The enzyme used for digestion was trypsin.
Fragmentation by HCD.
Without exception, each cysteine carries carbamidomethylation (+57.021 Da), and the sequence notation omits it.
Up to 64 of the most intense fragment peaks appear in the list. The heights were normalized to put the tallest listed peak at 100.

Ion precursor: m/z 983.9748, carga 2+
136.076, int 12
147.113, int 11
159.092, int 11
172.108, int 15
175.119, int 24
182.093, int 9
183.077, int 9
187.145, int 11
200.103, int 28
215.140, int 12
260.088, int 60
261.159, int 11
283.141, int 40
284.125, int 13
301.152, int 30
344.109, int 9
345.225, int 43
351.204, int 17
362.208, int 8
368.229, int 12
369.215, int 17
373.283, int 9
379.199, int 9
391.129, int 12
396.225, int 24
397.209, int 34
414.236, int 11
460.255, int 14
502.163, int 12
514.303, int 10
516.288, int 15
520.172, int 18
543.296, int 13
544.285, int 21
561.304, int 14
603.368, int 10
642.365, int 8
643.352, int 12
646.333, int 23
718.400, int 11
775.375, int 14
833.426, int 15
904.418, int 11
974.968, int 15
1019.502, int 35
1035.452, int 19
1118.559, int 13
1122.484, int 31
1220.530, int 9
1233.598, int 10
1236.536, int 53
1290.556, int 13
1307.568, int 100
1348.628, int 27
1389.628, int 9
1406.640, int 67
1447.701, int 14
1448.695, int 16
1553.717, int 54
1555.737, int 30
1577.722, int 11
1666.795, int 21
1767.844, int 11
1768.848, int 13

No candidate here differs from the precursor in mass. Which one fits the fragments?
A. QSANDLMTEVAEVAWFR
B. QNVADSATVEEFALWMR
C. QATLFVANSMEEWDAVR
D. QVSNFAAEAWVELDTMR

Answer C: QATLFVANSMEEWDAVR. Series b and y, matched ions: 1 for A, 1 for B, 18 for C and 1 for D.

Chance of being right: 0.99
Fragment ions: 159.092 is imm. W, 172.108 is a2, 175.119 is y1, 182.093 is b2-H2O, 183.077 is b2-NH3, 187.145 is internal TL-CO, 200.103 is b2, 215.140 is internal TL, 261.159 is internal LF, 283.141 is b3-H2O, 284.125 is b3-NH3, 301.152 is b3, 345.225 is y3, 362.208 is internal TLF, 396.225 is b4-H2O, 397.209 is b4-NH3, 414.236 is b4, 460.255 is y4, 543.296 is b5-H2O, 561.304 is b5, 642.365 is b6-H2O, 643.352 is b6-NH3, 646.333 is y5, 775.375 is y6, 904.418 is y7, 974.968 is precursor-H2O++, 1035.452 is y8, 1122.484 is y9, 1236.536 is y10, 1290.556 is y11-NH3, 1307.568 is y11, 1406.640 is y12, 1553.717 is y13, 1666.795 is y14, 1767.844 is y15, 1768.848 is y15 M+1